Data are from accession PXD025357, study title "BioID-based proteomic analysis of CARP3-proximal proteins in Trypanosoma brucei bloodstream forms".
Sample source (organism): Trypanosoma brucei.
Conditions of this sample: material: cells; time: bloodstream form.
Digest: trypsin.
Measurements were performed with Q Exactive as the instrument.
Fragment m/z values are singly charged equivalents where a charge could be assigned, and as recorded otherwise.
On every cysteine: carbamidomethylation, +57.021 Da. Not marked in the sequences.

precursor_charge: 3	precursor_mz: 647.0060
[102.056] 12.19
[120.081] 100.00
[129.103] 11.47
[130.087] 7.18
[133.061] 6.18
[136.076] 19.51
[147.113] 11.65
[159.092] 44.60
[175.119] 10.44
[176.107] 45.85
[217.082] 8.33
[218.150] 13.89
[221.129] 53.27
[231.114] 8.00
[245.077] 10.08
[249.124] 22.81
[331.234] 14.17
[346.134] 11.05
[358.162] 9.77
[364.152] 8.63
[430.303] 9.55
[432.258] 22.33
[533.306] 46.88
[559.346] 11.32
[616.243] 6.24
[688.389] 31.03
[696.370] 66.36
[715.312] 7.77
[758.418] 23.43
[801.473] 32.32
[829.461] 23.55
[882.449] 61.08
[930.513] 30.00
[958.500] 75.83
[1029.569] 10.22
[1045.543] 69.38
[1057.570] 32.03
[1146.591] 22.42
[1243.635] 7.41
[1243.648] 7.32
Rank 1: LRYPVEAEVWYTGSLR (0.99)
Modifications: none | Intensity explained: 44% | Cleavages seen: 8 of 15 | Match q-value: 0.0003 | Protein match: non-specific serine/threonine protein kinase (Tb09.160.4770, Q38ES8) | Organism: Trypanosoma brucei
Annotated peaks: 102.06 Imm-E | 136.08 Imm-Y | 159.09 Imm-W | 175.12 y1 | 432.26 y4 | 533.31 y5 | 696.37 y6 | 758.42 b6 | 829.46 b7 | 882.45 y7 | 958.50 b8 | 1029.57 a9 | 1057.57 b9 | 1243.65 b10